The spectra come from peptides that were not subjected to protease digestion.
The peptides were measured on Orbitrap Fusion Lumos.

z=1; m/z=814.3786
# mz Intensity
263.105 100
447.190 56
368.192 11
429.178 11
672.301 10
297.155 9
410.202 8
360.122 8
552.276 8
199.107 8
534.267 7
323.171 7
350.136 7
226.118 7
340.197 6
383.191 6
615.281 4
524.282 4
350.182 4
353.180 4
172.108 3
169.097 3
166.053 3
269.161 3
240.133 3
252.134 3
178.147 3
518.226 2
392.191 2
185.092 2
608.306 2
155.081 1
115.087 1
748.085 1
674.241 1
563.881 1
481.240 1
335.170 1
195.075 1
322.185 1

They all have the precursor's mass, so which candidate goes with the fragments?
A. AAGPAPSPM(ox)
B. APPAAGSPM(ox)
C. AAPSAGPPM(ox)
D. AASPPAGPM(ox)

A: AAGPAPSPM(ox). b and y ions that find a matching peak: 10 for A, 5 for B, 5 for C and 4 for D.

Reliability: 99%
Matched peaks: 115.09 = a2, 155.08 = internal GP, 166.05 = y1, 169.10 = internal PA, 172.11 = a3, 185.09 = internal PS, 199.11 = y2-CH4SO, 226.12 = internal AGP, 263.11 = y2, 269.16 = a4, 297.16 = b4, 323.17 = internal GPAP, 340.20 = a5, 350.14 = y3, 350.18 = b5-H2O, 353.18 = internal PAPS, 368.19 = b5, 383.19 = y4-CH4SO, 429.18 = y4-H2O, 447.19 = y4, 518.23 = y5, 524.28 = a7, 534.27 = b7-H2O, 552.28 = b7, 608.31 = y7-CH4SO, 615.28 = y6, 672.30 = y7